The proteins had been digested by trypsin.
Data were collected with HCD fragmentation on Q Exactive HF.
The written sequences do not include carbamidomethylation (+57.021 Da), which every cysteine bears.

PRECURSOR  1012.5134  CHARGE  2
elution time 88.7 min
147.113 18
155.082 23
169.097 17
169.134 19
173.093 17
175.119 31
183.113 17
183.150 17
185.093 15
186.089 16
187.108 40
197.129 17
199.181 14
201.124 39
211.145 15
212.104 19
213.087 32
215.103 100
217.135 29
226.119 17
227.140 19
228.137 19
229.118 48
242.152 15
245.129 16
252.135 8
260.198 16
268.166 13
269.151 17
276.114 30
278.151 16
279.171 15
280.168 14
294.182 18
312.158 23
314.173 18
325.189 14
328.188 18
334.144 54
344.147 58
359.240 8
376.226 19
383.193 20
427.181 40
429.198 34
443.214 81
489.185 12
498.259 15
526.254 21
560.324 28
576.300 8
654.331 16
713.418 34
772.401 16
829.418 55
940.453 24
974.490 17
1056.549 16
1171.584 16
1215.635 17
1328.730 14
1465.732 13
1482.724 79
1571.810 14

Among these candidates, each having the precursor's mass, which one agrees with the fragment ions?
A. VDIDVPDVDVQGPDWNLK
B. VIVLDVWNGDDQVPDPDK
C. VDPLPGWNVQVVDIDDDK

Option A.

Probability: 0.99
Annotated peaks: 215.103 = b2+; 443.214 = b4+; 1482.724 = y13+; 344.147 = DID internal; 829.418 = y7+; 187.108 = a2+; 427.181 = DVPD internal; 429.198 = DVDV internal; 560.324 = y4+; 940.453 = y8-NH3+; 312.158 = DVP internal; 526.254 = PDVDV internal; 314.173 = VDV internal; 328.188 = b3+; 147.113 = y1+; 1056.549 = y9+; 1171.584 = y10+; 772.401 = y6+; 260.198 = y2+